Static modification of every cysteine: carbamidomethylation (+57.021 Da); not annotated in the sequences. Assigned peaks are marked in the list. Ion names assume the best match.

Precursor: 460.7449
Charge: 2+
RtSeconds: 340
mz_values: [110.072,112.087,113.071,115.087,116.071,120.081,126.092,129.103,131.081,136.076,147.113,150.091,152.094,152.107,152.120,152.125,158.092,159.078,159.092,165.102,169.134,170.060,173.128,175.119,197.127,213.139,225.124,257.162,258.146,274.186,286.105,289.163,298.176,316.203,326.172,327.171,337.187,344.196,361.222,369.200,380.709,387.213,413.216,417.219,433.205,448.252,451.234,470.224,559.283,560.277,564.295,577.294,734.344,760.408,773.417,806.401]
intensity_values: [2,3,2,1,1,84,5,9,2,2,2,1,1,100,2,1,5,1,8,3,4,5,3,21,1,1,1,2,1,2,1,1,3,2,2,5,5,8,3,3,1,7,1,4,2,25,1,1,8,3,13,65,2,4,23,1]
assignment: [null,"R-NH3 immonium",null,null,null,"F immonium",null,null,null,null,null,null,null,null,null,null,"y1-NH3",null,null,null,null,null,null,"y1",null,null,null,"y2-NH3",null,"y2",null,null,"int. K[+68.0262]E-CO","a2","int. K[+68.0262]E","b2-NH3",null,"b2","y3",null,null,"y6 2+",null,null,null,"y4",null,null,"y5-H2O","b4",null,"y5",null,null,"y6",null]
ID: FK[+68.0262]ESSVR [99%]
PTMs: crotonylation on K2
Elemental formula: C41H65N11O13
Theoretical neutral mass: 919.4763 Da
Mass error: -1.2 ppm
Matched intensity: 57%
Protein match: DNA gyrase subunit A (gyrA, P0AES4)
Protein positions: 706-712
Taxon: Escherichia coli
Residues the ladder does not order: none

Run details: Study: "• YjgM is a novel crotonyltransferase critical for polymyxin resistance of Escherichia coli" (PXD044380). Origin (species): Escherichia coli. The sample: material: whole-cell protein; genotype: wild type; extract: crotonyl-lysine peptide enrichment. Proteolysis was carried out with trypsin. MS/MS on Q Exactive, fragmentation by HCD.